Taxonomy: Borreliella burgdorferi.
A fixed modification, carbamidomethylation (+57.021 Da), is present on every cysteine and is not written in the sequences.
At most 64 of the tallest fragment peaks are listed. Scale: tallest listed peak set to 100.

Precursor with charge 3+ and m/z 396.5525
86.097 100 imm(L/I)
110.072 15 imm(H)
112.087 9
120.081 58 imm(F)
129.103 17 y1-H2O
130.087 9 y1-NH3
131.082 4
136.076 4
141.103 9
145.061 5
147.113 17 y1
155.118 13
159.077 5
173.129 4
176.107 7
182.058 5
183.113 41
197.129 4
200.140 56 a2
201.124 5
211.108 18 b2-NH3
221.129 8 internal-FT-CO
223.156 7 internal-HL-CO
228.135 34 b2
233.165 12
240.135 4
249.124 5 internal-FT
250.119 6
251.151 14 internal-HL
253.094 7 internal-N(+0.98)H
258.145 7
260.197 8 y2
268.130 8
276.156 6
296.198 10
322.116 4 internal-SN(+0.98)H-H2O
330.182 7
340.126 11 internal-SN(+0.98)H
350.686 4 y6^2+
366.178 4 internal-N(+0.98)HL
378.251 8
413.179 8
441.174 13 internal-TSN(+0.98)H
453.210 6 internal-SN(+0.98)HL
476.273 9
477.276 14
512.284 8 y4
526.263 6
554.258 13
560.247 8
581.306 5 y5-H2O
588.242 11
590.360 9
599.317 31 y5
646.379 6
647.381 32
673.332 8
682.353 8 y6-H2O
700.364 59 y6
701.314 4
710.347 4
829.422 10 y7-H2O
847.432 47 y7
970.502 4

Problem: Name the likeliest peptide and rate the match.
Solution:
- LNIFTSN(+0.98)HLK, 99%

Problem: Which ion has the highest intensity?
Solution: That peak, m/z 86.097, is imm(L/I): the immonium ion of leucine or isoleucine.

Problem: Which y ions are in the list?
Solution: y1, y2, y4, y5, y6 and y7.